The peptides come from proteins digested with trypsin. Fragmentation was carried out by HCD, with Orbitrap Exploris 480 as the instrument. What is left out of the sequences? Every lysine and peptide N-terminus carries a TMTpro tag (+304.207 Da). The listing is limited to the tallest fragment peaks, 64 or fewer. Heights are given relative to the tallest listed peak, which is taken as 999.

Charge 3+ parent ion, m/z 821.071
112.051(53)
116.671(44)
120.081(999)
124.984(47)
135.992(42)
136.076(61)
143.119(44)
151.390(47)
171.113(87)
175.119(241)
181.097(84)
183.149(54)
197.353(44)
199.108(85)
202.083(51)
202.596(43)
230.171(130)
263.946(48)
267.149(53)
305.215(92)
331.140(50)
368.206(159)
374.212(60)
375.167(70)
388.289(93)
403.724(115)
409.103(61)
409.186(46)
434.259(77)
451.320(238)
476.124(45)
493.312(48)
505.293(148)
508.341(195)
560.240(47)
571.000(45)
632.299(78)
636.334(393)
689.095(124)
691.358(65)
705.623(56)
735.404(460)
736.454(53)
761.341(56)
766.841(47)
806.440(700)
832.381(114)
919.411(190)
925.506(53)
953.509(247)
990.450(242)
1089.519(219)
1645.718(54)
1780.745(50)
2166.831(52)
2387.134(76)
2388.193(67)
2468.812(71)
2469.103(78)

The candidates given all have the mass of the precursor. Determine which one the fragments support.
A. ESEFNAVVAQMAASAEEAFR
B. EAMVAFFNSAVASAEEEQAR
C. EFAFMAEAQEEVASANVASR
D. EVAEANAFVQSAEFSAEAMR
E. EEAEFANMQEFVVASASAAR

The answer is B.

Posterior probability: 99%
Ions assigned:
120.081 imm. F
143.119 int. VA-CO
171.113 int. VA
175.119 y1
202.083 int. NS
305.215 intact tag
374.212 y3
409.186 int. FFN
434.259 b1
505.293 b2
632.299 y5
636.334 b3
735.404 b4
761.341 y6
806.440 b5
832.381 y7
919.411 y8
953.509 b6
990.450 y9
1089.519 y10